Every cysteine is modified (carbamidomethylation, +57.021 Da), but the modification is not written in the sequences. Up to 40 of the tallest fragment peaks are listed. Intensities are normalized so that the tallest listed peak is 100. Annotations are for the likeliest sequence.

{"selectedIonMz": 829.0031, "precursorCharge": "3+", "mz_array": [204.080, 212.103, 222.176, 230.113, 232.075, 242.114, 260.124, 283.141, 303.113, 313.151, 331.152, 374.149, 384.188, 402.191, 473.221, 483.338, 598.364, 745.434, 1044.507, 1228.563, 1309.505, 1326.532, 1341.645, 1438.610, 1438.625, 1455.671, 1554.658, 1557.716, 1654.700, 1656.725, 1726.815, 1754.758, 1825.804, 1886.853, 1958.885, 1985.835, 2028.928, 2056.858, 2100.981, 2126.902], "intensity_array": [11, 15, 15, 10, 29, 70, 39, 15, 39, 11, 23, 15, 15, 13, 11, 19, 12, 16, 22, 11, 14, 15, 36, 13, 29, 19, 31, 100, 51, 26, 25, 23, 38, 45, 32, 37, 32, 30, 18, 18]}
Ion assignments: 222.176 = y2 +AK[Label:2H(4)], 483.338 = y4 +EK[Label:2H(4)], 598.364 = y5 +D, 745.434 = y6 +F, 260.124 = b3 +TSA, 1044.507 = y9-H3PO4, 1326.532 = y11-H3PO4, 1554.658 = y13-H3PO4, 1754.758 = y15-H3PO4, 1825.804 = y16-H3PO4, 1985.835 = y17-H3PO4, 2056.858 = y18-H3PO4, 242.114 = b3-H2O, 313.151 = b4-H2O, 384.188 = b5-H2O, 212.103 = SAA-H2O internal, 230.113 = SAA internal, 303.113 = AAC internal, 374.149 = AAAC internal
Best match: TSAAACAVTDLS[Phospho]DDS[Phospho]DFDEK[Label:2H(4)]AK[Label:2H(4)]
Certainty: fairly high
Alternative assignments: TSAAACAVT[Phospho]DLSDDS[Phospho]DFDEK[Label:2H(4)]AK[Label:2H(4)] (very low)
The fragments leave the site open.
Modifications: phosphorylation on S12, phosphorylation on S15, a SILAC label on K20 and a SILAC label on K22
Formula: C94H143[2H]8N25O47P2S
Mass error: -0.7 ppm
Explained intensity: 45%
Backbone bonds with an ion: 5 of 21
Source protein: Something about silencing protein 10 (UTP3, Q9NQZ2)
Position in protein: 354-375
Taxon: Homo sapiens
Measured neutral mass: 2483.987 Da

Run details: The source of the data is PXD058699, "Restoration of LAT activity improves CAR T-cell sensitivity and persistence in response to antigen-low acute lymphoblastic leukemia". Species of origin: Homo sapiens. The enzyme used for digestion was trypsin. MS used: Q Exactive HF-X. Fragment peaks have been charge-reduced to 1+ wherever their charge could be determined.